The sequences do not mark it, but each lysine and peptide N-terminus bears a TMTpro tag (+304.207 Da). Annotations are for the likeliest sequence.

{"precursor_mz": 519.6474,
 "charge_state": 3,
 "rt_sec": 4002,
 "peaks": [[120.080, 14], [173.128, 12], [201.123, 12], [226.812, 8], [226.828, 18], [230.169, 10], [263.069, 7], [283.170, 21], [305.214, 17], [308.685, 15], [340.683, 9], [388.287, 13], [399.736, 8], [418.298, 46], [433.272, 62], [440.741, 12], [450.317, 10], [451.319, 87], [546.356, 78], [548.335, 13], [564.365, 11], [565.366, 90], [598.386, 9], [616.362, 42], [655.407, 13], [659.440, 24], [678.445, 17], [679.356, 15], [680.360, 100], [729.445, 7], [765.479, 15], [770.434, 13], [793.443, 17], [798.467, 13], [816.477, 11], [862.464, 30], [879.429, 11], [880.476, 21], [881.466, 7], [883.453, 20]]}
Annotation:
- 120.080: imm F
- 305.214: cleaved tag
- 433.272: b1
- 440.741: y5-H2O(2+)
- 451.319: y1
- 546.356: b2
- 598.386: y2
- 655.407: y3
- 659.440: b3
- 770.434: y4
- 880.476: y5-H2O
- 881.466: y5-NH3
Ranking:
#1 QLIQDGFK: 99%
Mods: only the fixed ones; Calculated mass: 1555.9219 Da; Error: -1.0 ppm; Intensity explained: 37%; Source protein: GTP cyclohydrolase FolE2 (folE2, Q6MKE9); Location: 164-171; Organism: Bdellovibrio bacteriovorus; Precursor neutral mass: 1555.920 Da

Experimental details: The analysed material came from Bdellovibrio bacteriovorus HD100. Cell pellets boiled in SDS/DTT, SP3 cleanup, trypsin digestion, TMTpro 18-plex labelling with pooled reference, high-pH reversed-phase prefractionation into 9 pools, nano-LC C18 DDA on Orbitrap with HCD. Sample conditions: strain: HD100 and K-12 MG1655; material: cell pellet; genotype: wild type; medium: Ca/HEPES buffer. The peptides come from proteins digested with trypsin. Run on Orbitrap Fusion Lumos.